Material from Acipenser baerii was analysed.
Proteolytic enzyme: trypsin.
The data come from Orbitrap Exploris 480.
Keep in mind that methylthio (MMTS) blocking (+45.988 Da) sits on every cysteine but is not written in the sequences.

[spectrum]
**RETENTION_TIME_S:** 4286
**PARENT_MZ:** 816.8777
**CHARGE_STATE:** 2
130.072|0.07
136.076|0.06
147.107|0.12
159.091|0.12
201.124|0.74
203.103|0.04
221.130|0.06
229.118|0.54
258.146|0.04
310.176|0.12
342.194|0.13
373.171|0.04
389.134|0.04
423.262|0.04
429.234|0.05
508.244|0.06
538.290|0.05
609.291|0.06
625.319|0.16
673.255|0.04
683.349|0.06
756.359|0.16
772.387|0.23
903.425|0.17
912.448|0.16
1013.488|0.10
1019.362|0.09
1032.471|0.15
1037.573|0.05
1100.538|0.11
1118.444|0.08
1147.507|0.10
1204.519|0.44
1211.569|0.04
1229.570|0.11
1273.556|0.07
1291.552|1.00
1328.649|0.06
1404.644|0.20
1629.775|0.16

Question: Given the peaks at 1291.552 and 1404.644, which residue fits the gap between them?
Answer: Gap of 113.092 observed, consistent with residue mass 113.084 for leucine or isoleucine (L/I).

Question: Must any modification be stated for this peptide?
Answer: No, nothing to report.

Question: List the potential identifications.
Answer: DIISGDEMFSDIYK, 99%

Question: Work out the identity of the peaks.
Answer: 136.076 (immonium Y); 201.124 (a2); 229.118 (b2); 258.146 (int(ISG)); 310.176 (y2); 373.171 (int(ISGD)); 423.262 (y3); 429.234 (b4); 538.290 (y4); 625.319 (y5); 772.387 (y6); 903.425 (y7); 1032.471 (y8); 1147.507 (y9); 1204.519 (y10); 1291.552 (y11); 1404.644 (y12)

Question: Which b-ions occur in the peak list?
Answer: b2 and b4.

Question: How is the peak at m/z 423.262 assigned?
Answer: The signal at m/z 423.262 is annotated y3: the last 3 residues (IYK), charge 1+.

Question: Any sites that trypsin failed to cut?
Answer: None were missed.

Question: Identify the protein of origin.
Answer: Translationally-controlled tumor protein-like (EOD39_7600, A0A662YX81, Acipenser ruthenus), residues 6 to 19 (not unique: other genes encoding it, 2).